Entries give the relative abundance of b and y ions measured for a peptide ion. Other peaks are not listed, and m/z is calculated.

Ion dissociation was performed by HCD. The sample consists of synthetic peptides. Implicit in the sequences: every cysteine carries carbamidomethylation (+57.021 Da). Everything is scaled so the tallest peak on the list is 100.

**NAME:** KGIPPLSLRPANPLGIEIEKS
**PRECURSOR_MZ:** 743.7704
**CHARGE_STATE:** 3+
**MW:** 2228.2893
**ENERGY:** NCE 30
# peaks
106.050	2 <y1>
186.124	8 <b2>
234.145	32 <y2>
299.208	55 <b3>
363.187	8 <y3>
396.261	7 <b4>
476.271	7 <y4>
493.282	2 <y9^2+>
605.314	6 <y5>
622.877	9 <b12^2+>
634.348	3 <y12^2+>
727.946	10 <b14^2+>
756.456	19 <b15^2+>
775.420	5 <y7>
812.457	5 <y15^2+>
812.998	16 <b16^2+>
868.999	7 <y16^2+>
877.520	40 <b17^2+>
917.525	21 <y17^2+>
934.062	15 <b18^2+>
966.052	100 <y18^2+>
985.556	4 <y9>
998.583	24 <b19^2+>
1051.104	13 <y20^2+>
1267.689	2 <y12>
//

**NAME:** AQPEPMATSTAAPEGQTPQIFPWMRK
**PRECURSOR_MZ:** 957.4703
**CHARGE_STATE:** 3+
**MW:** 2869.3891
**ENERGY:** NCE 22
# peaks
147.113	2 <y1>
200.103	68 <b2>
426.198	12 <b4>
601.829	5 <y9^2+>
652.353	2 <y10^2+>
717.386	6 <y5>
744.893	3 <y12^2+>
826.376	1 <b8>
857.940	10 <y14^2+>
864.455	4 <y6>
893.459	6 <y15^2+>
928.977	4 <y16^2+>
979.501	9 <y17^2+>
1023.017	8 <y18^2+>
1073.541	10 <y19^2+>
1109.060	17 <y20^2+>
1174.580	4 <y21^2+>
1202.650	3 <y9>
1223.106	82 <y22^2+>
1287.628	4 <y23^2+>
1336.154	100 <y24^2+>
1714.873	2 <y14>
//

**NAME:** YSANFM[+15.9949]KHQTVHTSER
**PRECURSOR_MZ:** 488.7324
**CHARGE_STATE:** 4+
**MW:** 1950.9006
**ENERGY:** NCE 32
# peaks
175.119	13 <y1>
246.624	2 <y4^2+>
251.103	21 <b2>
304.162	2 <y2>
315.154	29 <y5^2+>
364.688	4 <y6^2+>
391.194	12 <y3>
415.212	5 <y7^2+>
457.226	6 <y11^3+>
479.241	11 <y8^2+>
492.241	49 <y4>
506.249	17 <y12^3+>
544.263	27 <y13^3+>
547.771	40 <y9^2+>
567.942	61 <y14^3+>
596.953	100 <y15^3+>
611.818	19 <y10^2+>
629.300	54 <y5>
685.336	14 <y11^2+>
728.369	12 <y6>
758.870	18 <y12^2+>
815.891	16 <y13^2+>
829.416	16 <y7>
957.475	11 <y8>
1094.534	6 <y9>
//

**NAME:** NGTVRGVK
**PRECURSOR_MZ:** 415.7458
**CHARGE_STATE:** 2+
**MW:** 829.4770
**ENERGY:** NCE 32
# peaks
147.113	100 <y1>
172.072	24 <b2>
246.181	10 <y2>
273.119	8 <b3>
303.203	16 <y3>
330.214	14 <y6^2+>
358.724	63 <y7^2+>
459.304	18 <y4>
558.372	57 <y5>
585.310	19 <b6>
659.420	66 <y6>
684.379	33 <b7>
716.441	97 <y7>
//

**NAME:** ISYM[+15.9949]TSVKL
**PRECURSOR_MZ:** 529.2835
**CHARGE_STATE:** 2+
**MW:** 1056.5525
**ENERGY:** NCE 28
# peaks
132.102	9 <y1>
201.123	41 <b2>
260.197	33 <y2>
347.694	1 <y6^2+>
359.265	4 <y3>
364.187	4 <b3>
429.225	26 <y7^2+>
446.297	8 <y4>
463.736	2 <b8^2+>
472.742	8 <y8^2+>
511.222	4 <b4>
547.345	25 <y5>
612.270	1 <b5>
694.380	26 <y6>
699.302	1 <b6>
798.370	2 <b7>
857.444	56 <y7>
926.465	11 <b8>
944.476	100 <y8>
//

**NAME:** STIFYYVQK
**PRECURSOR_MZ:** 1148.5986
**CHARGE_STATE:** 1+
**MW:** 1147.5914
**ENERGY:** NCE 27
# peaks
147.113	3 <y1>
275.171	30 <y2>
302.171	22 <b3>
374.240	68 <y3>
449.239	50 <b4>
537.303	100 <y4>
612.303	60 <b5>
700.366	59 <y5>
775.366	65 <b6>
847.435	52 <y6>
874.435	48 <b7>
960.519	15 <y7>
1002.493	8 <b8>
1061.567	5 <y8>
//

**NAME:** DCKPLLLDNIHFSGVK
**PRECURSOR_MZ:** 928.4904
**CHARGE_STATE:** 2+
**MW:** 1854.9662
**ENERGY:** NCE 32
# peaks
147.113	9 <y1>
276.065	62 <b2>
303.203	8 <y3>
390.235	21 <y4>
404.160	9 <b3>
501.213	7 <b4>
537.303	20 <y5>
674.362	48 <y6>
726.914	13 <y13^2+>
787.446	10 <y7>
790.962	11 <y14^2+>
870.977	11 <y15^2+>
901.489	16 <y8>
1016.516	29 <y9>
1129.600	32 <y10>
1242.684	17 <y11>
1355.768	10 <y12>
1452.821	100 <y13>
1466.746	4 <b12>
//

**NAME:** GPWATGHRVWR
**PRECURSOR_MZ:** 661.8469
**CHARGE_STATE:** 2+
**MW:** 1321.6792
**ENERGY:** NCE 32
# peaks
155.081	43 <b2>
175.119	100 <y1>
341.161	40 <b3>
361.198	19 <y2>
412.198	18 <b4>
460.267	23 <y3>
491.770	16 <y8^2+>
513.246	11 <b5>
584.810	13 <y9^2+>
633.336	25 <y10^2+>
863.427	18 <b8>
911.496	10 <y7>
962.495	12 <b9>
1148.575	43 <b10>
//